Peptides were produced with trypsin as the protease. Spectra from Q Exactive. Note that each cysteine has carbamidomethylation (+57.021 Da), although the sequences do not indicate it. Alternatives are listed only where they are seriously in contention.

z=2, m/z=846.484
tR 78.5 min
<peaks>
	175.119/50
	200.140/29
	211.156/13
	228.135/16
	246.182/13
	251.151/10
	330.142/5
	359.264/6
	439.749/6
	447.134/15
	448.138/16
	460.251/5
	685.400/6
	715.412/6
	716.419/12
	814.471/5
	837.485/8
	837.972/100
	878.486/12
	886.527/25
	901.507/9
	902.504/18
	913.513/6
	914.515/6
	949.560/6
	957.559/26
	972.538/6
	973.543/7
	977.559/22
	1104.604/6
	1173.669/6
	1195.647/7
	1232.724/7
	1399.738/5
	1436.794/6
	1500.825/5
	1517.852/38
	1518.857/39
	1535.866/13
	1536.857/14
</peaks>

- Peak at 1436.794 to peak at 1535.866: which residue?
  The interval measures 99.072 and matches valine (V), residue mass 99.068.

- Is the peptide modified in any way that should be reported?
  No modification to report.

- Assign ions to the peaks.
  175.119 (y1) | 460.251 (y4) | 715.412 (y7) | 814.471 (y8) | 1195.647 (y11) | 1436.794 (y13) | 1535.866 (y14) | 878.486 (b7) | 439.749 (b7(2+)) | 977.559 (b8) | 1232.724 (b11) | 1517.852 (b14) | 330.142 (y3-NH3) | 1500.825 (b14-NH3) | 949.560 (a8) | 837.485 (precursor-H2O(2+)) | 837.972 (precursor-NH3(2+)) | 1518.857 (b14+i) | 1536.857 (y14+i)

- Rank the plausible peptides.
  1) RVIQYFAVIAAIGDR | 99%
Further peaks fit a co-eluting peptide: NLTEEM[Oxidation]AGLDEIIVK, 2+, precursor 845.93. Ions: 228.135 (b2) | 246.182 (y2) | 359.264 (y3) | 716.419 (y6) | 886.527 (y8) | 957.559 (y9) | 1104.604 (y10)